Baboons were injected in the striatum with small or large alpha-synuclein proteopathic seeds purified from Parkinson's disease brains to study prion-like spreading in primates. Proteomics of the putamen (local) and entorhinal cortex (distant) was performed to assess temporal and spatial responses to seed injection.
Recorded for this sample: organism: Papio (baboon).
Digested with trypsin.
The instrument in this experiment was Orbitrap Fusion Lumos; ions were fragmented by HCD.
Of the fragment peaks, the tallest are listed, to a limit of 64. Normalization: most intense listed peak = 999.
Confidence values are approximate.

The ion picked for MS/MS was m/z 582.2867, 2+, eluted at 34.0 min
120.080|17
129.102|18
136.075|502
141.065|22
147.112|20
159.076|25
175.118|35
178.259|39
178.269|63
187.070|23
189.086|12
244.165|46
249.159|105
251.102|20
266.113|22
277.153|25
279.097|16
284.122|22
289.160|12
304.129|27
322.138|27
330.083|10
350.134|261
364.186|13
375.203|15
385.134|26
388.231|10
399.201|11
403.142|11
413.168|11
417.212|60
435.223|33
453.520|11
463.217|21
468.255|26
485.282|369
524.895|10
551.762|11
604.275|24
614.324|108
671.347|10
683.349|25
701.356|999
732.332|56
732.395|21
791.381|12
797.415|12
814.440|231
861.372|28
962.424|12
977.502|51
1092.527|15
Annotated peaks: 175.118 y1 +R, 289.160 y2 +N, 388.231 y3 +V, 485.282 y4 +P, 614.324 y5 +E, 701.356 y6 +S, 814.440 y7 +I, 977.502 y8 +Y, 1092.527 y9 +D, 187.070 b2 +AD, 350.134 b3 +Y, 463.217 b4 +I, 468.255 y4-NH3, 683.349 y6-H2O, 797.415 y7-NH3, 159.076 a2, 322.138 a3, 435.223 a4, 249.159 int. YI-CO, 251.102 int. DY-CO, 277.153 int. YI, 279.097 int. DY, 364.186 int. YIS, 136.075 imm. Y
Best candidate: ADYISEPVNR [99%]
PTMs: none; Calculated mass: 1162.5619 Da; Error: -2.6 ppm; Cleavages seen: 9 of 9; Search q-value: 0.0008; From protein: Glycerol-3-phosphate dehydrogenase (GPD2, A0A8I5NQ91); Location: 43-52; Observed mass: 1162.559 Da; Specificity: one end was not made by the enzyme; Residues whose order the peaks leave open: none